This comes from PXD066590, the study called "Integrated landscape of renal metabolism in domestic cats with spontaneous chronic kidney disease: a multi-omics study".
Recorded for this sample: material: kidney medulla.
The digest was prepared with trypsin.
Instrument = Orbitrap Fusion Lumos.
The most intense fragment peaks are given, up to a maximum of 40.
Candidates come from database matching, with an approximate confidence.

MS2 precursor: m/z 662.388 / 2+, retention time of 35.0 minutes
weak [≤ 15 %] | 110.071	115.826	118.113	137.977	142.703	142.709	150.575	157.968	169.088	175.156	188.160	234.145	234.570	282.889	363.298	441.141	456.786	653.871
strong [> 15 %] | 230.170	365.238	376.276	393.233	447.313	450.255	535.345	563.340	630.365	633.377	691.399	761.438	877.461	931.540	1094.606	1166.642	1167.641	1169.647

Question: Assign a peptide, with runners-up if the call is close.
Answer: [TMT6plex]-YGIQADAK[TMT6plex] - 99%

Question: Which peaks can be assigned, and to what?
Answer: 230.170 (intact tag); 365.238 (a1); 376.276 (y1); 393.233 (b1); 447.313 (y2); 450.255 (b2); 535.345 (a3); 563.340 (b3); 633.377 (y4); 653.871 (precursor-NH3++); 691.399 (b4); 761.438 (y5); 877.461 (b6); 931.540 (y7)

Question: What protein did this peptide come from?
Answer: PH domain-containing protein (FERMT2, A0ABI7WSG6), residues 82 to 89.

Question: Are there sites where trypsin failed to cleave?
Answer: Missed cleavages: none.

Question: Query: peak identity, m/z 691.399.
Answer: At m/z 691.399: b4, corresponding to the first 4 residues (YGIQ), charge 1+.